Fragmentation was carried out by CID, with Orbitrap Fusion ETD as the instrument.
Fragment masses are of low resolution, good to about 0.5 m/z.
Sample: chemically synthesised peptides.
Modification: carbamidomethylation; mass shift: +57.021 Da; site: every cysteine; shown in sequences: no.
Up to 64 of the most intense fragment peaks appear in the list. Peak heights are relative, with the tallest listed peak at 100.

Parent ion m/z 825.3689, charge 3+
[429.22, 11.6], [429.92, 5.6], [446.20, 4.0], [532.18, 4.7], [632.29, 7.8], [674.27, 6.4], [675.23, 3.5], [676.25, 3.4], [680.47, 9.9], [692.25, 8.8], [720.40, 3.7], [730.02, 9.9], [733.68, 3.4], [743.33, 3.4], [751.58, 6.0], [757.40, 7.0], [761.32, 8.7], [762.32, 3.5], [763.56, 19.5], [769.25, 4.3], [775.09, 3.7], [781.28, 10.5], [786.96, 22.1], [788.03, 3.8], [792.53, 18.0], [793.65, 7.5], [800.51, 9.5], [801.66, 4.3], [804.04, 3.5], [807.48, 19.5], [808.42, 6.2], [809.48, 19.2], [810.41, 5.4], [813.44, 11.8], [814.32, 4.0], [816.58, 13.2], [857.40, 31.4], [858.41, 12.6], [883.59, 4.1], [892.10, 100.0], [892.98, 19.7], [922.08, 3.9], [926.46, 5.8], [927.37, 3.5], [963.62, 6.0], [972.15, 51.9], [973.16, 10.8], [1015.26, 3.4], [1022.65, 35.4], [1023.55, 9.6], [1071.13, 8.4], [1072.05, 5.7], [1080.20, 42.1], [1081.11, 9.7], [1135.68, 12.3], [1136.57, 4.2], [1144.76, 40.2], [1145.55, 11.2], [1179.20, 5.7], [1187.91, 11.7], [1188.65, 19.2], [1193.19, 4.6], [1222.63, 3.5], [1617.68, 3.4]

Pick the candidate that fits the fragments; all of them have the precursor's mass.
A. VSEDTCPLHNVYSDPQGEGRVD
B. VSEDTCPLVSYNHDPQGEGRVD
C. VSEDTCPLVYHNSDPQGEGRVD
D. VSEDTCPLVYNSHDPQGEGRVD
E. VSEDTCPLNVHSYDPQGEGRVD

E, sequence VSEDTCPLNVHSYDPQGEGRVD.

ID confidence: near certain, 99%
Fragment assignments: 446.20 -> y4 | 632.29 -> y6 +GE | 857.40 -> y8 +PQ | 1222.63 -> y11 +SYD | 680.47 -> y12^2+ +H | 730.02 -> y13^2+ +V | 786.96 -> y14^2+ +N | 892.10 -> y16^2+ +PL | 972.15 -> y17^2+ +C | 1022.65 -> y18^2+ +T | 1080.20 -> y19^2+ +D | 1144.76 -> y20^2+ +E | 763.56 -> y20^3+ | 1187.91 -> y21^2+ +S | 792.53 -> y21^3+ | 532.18 -> b5 | 692.25 -> b6 +C | 1617.68 -> b14 | 809.48 -> b14^2+ | 922.08 -> b16^2+ +PQ | 1015.26 -> b18^2+ +GE | 781.28 -> b21^3+ +GRV | 1071.13 -> y19-H2O^2+ | 674.27 -> b6-H2O | 800.51 -> b14-H2O^2+ | 761.32 -> a7 | 429.22 -> y4-NH3 or y8^2+ | 1135.68 -> y10 or y20-H2O^2+ | 675.23 -> b6-H2O M+1 | 858.41 -> y8 M+1